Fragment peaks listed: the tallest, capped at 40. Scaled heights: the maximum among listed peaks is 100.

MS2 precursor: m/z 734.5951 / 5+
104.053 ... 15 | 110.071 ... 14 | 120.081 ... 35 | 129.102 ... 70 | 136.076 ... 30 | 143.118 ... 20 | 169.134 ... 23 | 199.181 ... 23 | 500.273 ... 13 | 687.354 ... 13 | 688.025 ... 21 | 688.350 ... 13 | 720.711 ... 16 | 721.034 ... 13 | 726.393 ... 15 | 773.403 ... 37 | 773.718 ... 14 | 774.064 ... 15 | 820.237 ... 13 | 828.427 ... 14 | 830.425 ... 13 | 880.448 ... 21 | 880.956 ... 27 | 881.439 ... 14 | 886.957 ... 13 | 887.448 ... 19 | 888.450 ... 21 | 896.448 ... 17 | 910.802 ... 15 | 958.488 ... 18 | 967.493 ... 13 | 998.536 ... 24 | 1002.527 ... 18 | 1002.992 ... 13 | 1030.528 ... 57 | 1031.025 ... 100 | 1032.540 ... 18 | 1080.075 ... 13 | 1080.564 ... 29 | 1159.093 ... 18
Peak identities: 880.448 (y14++) | 958.488 (y16++) | 1030.528 (y18++) | 687.354 (y18+++) | 1080.075 (y19++) | 1159.093 (y21++) | 828.427 (b7) | 998.536 (b9) | 104.053 (imm(M)) | 110.071 (imm(H)) | 136.076 (imm(Y)) | 880.956 (y14++ 13C) | 1031.025 (y18++ 13C)
Assignment: MTEKPIQLGLAGLGTVGSGVYETLC[Propionamide]RNHALLEAR
Estimated probability: 30%
Precursor neutral mass: 3667.939 Da

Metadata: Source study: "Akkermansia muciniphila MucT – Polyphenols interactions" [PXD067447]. The biological source of the sample is Akkermansia muciniphila ATCC BAA-835. Conditions of this sample: strain: MucT (ATCC BAA-835); material: cells; medium: basal medium; treatment: vehicle control; time: 12 h. Digestion enzyme: trypsin. MS/MS on Orbitrap Exploris 480, fragmentation by HCD.